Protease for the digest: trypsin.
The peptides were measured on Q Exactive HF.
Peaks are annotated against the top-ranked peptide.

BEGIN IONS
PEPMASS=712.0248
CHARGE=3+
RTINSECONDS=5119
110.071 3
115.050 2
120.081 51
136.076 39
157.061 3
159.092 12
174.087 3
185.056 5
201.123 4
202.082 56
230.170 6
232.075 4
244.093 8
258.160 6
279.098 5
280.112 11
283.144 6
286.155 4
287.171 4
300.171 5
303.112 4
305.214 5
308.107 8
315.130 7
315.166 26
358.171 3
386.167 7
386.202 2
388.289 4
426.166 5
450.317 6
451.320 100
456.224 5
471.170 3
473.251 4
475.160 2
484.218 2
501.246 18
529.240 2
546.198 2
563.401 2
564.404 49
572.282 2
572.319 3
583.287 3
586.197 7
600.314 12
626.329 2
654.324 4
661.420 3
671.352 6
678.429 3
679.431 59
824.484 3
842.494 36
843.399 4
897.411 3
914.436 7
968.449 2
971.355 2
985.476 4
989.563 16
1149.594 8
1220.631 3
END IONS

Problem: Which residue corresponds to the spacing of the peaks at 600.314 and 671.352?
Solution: The residue matching the gap of 71.038 is alanine (A), residue mass 71.037.

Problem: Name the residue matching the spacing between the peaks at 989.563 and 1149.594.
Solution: The step is 160.031; cysteine (C) with carbamidomethylation has residue mass 160.031 and matches it.

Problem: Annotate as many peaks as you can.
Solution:
F immonium 120.081
Y immonium 136.076
W immonium 159.092
a2 174.087
b2-NH3 185.056
b2 202.082
int AC(cam) 232.075
int AGD 244.093
int WV-CO 258.160
int YD 279.098
int C(cam)F-CO 280.112
int WV 286.155
a3 287.171
int IW 300.171
int AAC(cam) 303.112
intact tag 305.214
int C(cam)F 308.107
int AGDA 315.130
b3 315.166
int FYD 426.166
y1 451.320
int C(cam)FY 471.170
a4 473.251
b4-NH3 484.218
b4 501.246
y2 564.404
a5 572.319
b5-NH3 583.287
int C(cam)FYD 586.197
b5 600.314
b6-NH3 654.324
y3-H2O 661.420
b6 671.352
y3 679.431
y4-H2O 824.484
y4 842.494
b8 843.399
b9-NH3 897.411
b9 914.436
b10-NH3 968.449
b10 985.476
y5 989.563
y6 1149.594
y7 1220.631

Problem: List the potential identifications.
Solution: SNIWVAGDAAC(cam)FYDIK(tmtpro) [0.99]

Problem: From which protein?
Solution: Apoptosis-inducing factor 1, mitochondrial (Aifm1, Q9JM53), residues 430 to 445.

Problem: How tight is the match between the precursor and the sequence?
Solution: The mass error is 0.0 ppm, as the calculated m/z is 712.0248.

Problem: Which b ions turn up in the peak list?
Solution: b2, b3, b4, b5, b6, b8, b9 and b10.

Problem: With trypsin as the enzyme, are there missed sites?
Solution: Zero missed sites.